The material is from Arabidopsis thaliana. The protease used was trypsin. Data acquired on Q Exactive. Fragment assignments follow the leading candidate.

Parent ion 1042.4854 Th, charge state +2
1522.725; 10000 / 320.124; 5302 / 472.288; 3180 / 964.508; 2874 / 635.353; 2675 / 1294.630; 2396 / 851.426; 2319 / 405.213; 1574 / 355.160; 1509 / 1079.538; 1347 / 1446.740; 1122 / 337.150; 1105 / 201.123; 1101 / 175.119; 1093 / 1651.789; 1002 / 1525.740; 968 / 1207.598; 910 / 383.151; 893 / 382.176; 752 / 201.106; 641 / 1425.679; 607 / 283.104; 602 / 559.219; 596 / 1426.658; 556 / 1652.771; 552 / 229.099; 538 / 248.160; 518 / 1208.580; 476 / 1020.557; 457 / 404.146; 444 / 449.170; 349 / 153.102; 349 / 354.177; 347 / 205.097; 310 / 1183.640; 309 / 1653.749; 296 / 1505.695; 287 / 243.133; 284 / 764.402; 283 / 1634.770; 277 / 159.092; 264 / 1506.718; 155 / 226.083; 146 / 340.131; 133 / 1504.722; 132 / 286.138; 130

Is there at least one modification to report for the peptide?
None.

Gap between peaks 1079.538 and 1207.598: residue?
The spacing comes out at 128.060. That corresponds to glutamine (Q), residue mass 128.059.

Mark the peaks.
175.12: y1 +R; 472.29: y4 +PIS; 635.35: y5 +Y; 764.40: y6 +E; 851.43: y7 +S; 964.51: y8 +L; 1079.54: y9 +D; 1207.60: y10 +Q; 1294.63: y11 +S; 1425.68: y12 +M; 1522.73: y13 +P; 205.10: b2 +FG; 320.12: b3 +D; 1504.72: y13-H2O; 1505.70: y13-NH3; 201.11: int PM-CO; 201.12: int LS; 229.10: int PM; 243.13: int IE; 286.14: int GDI; 559.22: int PMSQD

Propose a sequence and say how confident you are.
1) FGDIEPMSQDLSEYPISR - near certain, 99%